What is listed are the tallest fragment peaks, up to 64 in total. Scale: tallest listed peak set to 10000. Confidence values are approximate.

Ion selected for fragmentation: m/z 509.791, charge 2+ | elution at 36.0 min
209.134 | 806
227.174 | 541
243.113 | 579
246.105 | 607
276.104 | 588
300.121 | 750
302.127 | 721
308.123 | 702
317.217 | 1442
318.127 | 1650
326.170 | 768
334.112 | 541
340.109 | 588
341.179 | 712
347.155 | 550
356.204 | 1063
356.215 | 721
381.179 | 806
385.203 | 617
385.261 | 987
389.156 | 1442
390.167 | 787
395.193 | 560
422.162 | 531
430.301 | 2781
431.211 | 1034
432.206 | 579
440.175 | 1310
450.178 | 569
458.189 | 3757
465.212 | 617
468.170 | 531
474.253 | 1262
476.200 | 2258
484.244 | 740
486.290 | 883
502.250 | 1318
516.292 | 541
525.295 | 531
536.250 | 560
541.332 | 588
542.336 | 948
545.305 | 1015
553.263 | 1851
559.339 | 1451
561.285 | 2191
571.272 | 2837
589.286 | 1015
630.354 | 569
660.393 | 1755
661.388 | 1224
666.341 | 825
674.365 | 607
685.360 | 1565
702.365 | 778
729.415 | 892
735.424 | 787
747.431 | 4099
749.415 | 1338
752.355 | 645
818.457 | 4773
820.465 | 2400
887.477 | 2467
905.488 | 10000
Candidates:
* ISASTEILGK, probability 90%
* ISASTEIIGK, probability 10%
Modifications: none
Molecular formula: C44H79N11O16
Matched intensity: 51%
Bonds covered: 7 of 9
Labelled peaks, taking the likeliest candidate:
y3	317.22
y4	430.30
y5	559.34
y6	660.39
y7	747.43
y8	818.46
y9	905.49
b6	589.29
b7	702.37
y5-H2O	541.33
y7-H2O	729.42
y9-H2O	887.48
b4-H2O	341.18
b6-H2O	571.27
a6	561.29
internal-IL	227.17
internal-STE-H2O	300.12
internal-STE	318.13
internal-SAST	347.16
internal-EIL	356.22
internal-STEI	431.21

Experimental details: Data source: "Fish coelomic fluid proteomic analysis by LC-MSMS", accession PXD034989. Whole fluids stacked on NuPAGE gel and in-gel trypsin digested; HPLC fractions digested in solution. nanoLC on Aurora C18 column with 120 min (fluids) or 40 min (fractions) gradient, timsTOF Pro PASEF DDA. Enzymatic digestion was performed using trypsin. The instrument used was timsTOF Pro.